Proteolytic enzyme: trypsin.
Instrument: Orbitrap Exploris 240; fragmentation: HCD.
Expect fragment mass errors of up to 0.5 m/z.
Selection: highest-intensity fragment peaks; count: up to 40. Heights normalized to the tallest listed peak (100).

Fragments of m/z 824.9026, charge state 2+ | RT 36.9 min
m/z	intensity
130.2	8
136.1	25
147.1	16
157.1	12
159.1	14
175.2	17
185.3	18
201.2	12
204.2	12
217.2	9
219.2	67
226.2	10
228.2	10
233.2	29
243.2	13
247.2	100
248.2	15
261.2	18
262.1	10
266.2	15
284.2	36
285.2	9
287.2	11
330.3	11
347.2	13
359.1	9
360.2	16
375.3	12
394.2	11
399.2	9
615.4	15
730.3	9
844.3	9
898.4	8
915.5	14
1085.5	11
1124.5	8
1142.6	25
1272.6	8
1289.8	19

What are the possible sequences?
VFLFGGLANDSEDHK, probability 99%

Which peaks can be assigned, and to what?
130.2 y1-NH3
147.1 y1
219.2 a2
247.2 b2
266.2 y2-H2O
284.2 y2
360.2 b3
399.2 y3
615.4 y5
730.3 y6
844.3 y7
898.4 y8-NH3
915.5 y8
1085.5 y10
1124.5 y11-H2O
1142.6 y11
1272.6 y12-NH3

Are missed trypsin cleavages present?
No missed sites.

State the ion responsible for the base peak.
mz=247.2; ion=b2; description=the first 2 residues (VF), charge 1+

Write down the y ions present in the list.
y1, y2, y3, y5, y6, y7, y8, y10 and y11.

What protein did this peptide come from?
Host cell factor 1 isoform X1 (LOC551801, A0A7M7IJP2), residues 141 to 155.